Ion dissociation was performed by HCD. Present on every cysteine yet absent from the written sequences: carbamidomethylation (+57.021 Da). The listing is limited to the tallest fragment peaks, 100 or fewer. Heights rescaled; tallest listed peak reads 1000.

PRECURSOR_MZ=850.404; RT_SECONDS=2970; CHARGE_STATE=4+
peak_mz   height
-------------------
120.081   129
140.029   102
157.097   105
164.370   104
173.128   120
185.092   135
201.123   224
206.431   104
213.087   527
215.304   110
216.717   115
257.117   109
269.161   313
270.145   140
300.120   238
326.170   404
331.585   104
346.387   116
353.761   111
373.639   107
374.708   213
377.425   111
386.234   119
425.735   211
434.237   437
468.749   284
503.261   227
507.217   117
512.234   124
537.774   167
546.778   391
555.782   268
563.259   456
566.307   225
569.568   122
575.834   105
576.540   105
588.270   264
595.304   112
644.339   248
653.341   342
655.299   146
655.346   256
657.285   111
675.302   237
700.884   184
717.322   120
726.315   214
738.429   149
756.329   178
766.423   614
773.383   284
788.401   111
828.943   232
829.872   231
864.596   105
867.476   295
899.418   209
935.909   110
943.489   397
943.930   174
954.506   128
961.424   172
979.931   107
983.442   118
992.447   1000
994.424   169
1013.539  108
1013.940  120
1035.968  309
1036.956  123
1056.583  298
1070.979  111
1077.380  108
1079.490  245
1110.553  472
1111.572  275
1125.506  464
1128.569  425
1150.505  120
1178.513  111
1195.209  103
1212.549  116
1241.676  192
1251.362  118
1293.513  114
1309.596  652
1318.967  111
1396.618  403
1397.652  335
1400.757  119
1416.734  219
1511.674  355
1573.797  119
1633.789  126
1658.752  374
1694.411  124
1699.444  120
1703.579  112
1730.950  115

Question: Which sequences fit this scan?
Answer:
  RPPSQSLTSSSLSSPDIFDSPSPEEDKEEHI: confident

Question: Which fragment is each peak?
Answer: y17++ = 992.447, y11 = 1309.596, b7 = 766.423, internal PD = 213.087, b11-H2O = 1110.553, y9 = 1125.506, y9++ = 563.259, b8++ = 434.237, b11 = 1128.569, internal PDI = 326.170, y12 = 1396.618, y14 = 1658.752, y13 = 1511.674, b6 = 653.341, y2 = 269.161, y18++ = 1035.968, b8 = 867.476, b9-H2O++ = 468.749, b11-H2O++ = 555.782, internal PDIFD = 588.270, y5 = 655.346, y19++ = 1079.490, internal SPD = 300.120, internal PDIFDS = 675.302, y14++ = 829.872, b5 = 566.307, internal SL = 201.123, b7-H2O++ = 374.708, b8-NH3++ = 425.735, y7 = 899.418, b12 = 1241.676, y13++ = 756.329, y16++ = 943.930, a7 = 738.429, y11++ = 655.299, internal PS = 185.092, F immonium = 120.081, b9 = 954.506, internal SL-CO = 173.128, y17-H2O++ = 983.442, y10 = 1212.549, y19-NH3++ = 1070.979, internal PS-CO = 157.097

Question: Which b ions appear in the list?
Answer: b5, b6, b7, b8, b9, b11 and b12.

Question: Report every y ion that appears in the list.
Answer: y2, y5, y7, y9, y10, y11, y12, y13, y14, y16, y17, y18 and y19.

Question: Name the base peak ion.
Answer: The annotation at m/z 992.447 is y17++, which stands for the last 17 residues (PDIFDSPSPEEDKEEHI), charge 2+.

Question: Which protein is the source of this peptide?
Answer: SH3 domain-containing kinase-binding protein 1 (SH3KBP1, Q96B97), residues 490 to 520.